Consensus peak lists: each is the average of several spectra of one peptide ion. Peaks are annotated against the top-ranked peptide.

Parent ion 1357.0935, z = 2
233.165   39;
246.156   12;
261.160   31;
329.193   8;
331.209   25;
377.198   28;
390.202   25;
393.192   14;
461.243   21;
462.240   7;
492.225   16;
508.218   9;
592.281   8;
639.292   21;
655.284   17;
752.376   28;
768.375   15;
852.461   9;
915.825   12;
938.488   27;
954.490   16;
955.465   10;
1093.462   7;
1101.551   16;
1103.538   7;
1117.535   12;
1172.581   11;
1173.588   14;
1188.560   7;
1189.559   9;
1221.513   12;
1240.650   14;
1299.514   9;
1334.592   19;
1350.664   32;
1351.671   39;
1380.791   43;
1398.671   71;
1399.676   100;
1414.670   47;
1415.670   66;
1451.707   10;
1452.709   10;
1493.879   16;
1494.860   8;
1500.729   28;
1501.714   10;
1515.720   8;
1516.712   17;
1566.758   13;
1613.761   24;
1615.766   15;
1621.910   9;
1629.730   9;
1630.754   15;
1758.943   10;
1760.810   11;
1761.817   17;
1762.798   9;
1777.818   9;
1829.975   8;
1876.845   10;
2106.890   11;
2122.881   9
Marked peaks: {"246.156": "y2+", "393.192": "y3+", "508.218": "y4+", "655.284": "y5+", "768.375": "y6+", "954.490": "y8+", "1117.535": "y9+", "1188.560": "y10+", "1414.670": "y12+", "1515.720": "y13+", "1630.754": "y14+", "1777.818": "y15+", "261.160": "b2+", "390.202": "b3+", "461.243": "b4+", "592.281": "b5+", "1299.514": "b11+", "329.193": "y3-CH4SO+", "1350.664": "y12-CH4SO+", "1451.707": "y13-CH4SO+", "1566.758": "y14-CH4SO+", "1760.810": "y15-NH3+", "233.165": "a2+", "462.240": "b4+ M+1", "1189.559": "y10+ M+1", "1351.671": "y12-CH4SO+ M+1", "1415.670": "y12+ M+1", "1452.709": "y13-CH4SO+ M+1", "1761.817": "y15-NH3+ M+1", "1762.798": "y15-NH3+ M+2"}
Proposed peptide: FIEAMNDDFN[Deamidated]TPEAYSVLFDM[Oxidation]AR, medium / FIEAMDDDFNTPEAYSVLFDM[Oxidation]AR, very low

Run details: Species of origin: Escherichia coli. Fragmented using HCD.